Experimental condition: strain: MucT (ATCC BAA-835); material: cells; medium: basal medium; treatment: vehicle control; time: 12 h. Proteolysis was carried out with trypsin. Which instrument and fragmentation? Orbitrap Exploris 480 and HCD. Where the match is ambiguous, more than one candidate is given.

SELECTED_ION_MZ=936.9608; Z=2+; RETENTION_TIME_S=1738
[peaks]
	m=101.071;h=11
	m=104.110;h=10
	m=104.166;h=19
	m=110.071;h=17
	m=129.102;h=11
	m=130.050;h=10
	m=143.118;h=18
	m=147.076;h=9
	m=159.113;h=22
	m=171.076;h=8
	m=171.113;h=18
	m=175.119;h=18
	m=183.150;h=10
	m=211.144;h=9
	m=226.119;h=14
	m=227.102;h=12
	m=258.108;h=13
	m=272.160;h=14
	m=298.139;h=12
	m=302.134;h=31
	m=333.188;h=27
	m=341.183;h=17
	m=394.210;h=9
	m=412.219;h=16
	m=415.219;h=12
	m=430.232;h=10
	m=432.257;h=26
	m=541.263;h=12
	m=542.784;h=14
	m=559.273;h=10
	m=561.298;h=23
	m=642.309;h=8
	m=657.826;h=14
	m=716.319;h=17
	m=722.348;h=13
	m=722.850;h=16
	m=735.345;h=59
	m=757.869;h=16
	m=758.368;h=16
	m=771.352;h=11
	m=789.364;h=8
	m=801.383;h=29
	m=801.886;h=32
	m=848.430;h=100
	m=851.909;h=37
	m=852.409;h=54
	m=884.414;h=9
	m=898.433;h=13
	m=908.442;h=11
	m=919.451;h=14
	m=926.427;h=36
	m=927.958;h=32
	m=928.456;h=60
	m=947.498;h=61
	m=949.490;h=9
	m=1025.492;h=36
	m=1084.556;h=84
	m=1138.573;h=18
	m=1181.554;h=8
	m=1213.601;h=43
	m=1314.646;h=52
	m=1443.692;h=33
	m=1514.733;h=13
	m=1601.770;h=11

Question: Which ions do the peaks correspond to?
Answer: y1 at 175.119 | y3 at 333.188 | y4 at 432.257 | y5 at 561.298 | y6 at 735.345 | y7 at 848.430 | y8 at 947.498 | y9 at 1084.556 | y9++ at 542.784 | y10 at 1213.601 | y11 at 1314.646 | y11++ at 657.826 | y12 at 1443.692 | y12++ at 722.348 | y13 at 1514.733 | y13++ at 757.869 | y14 at 1601.770 | y14++ at 801.383 | y15++ at 851.909 | y16++ at 908.442 | b2 at 171.113 | b3 at 272.160 | b5 at 430.232 | b6 at 559.273 | b8 at 789.364 | b9 at 926.427 | b10 at 1025.492 | b11 at 1138.573 | b4-H2O at 341.183 | b5-H2O at 412.219 | b6-H2O at 541.263 | b7-H2O at 642.309 | b8-H2O at 771.352 | a2 at 143.118 | parent-H2O++ at 927.958 | int(AET) at 302.134 | immonium H at 110.071 | y12++ iso1 at 722.850 | y13++ iso1 at 758.368 | y14++ iso1 at 801.886 | y15++ iso1 at 852.409 | parent-H2O++ iso1 at 928.456

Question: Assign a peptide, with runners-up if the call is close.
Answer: GLTSAETEHVLC[Propionamide]EVSAR
Estimated probability: 90%

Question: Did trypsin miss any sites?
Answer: There are none.

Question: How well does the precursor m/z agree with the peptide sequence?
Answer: From the calculated m/z, 936.9596, an error of +1.2 ppm follows.

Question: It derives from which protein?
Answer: Non-specific serine/threonine protein kinase (Amuc_1769, B2UMN1), residues 459 to 475.